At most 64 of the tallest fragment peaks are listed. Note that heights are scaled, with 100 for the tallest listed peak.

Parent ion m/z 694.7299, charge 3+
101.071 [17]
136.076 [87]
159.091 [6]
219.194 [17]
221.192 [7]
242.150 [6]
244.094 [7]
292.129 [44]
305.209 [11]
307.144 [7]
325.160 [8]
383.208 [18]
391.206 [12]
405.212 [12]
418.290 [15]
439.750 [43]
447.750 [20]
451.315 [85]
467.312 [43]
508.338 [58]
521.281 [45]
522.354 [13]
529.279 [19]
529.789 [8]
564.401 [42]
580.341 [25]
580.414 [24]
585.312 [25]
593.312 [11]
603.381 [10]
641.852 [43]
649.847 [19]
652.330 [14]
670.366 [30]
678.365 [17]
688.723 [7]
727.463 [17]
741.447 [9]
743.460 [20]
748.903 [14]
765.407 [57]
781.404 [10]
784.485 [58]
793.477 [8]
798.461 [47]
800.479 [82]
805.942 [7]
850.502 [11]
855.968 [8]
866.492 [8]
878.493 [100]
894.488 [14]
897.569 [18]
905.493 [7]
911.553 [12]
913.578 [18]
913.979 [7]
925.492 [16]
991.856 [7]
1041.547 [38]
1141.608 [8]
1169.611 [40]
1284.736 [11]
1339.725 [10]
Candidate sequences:
1. [iTRAQ8plex]-M[Dioxidation]AEILYQLGYIK[iTRAQ8plex] 90%
Elemental formula: C82[13C]14H156N20[15N]2O26S | Calculated mass: 2081.1692 Da | Share of listed intensity explained: 26% | Bond coverage: 7 of 11 | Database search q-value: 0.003 | Protein match: Rubisco expression protein (cbbX, A0A6B9XT36) | Species: Phaeodactylum tricornutum | Measured neutral mass: 2081.168 Da | Order not shown by the fragments: M1-I4, Y6-Q7
Labelled peaks: Imm-Q = 101.07 | Imm-Y = 136.08 | whole tag = 305.21 | internal LYQ = 405.21 | y1 = 451.32 | y2 = 564.40 | prec-H2O(3+) = 688.72 | y3 = 727.46 | b4 = 781.40 | y4 = 784.49 | a5 = 866.49 | b5 = 894.49 | y5 = 897.57 | y8-NH3 = 1284.74

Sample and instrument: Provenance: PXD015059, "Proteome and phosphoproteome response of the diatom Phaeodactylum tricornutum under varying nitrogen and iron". The sample derives from Phaeodactylum tricornutum. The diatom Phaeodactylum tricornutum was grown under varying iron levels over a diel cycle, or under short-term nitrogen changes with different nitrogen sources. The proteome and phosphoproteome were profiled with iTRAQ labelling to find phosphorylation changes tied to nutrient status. Sample details: material: cells. The proteins were cleaved with trypsin. Instrument for these spectra: LTQ Orbitrap Velos.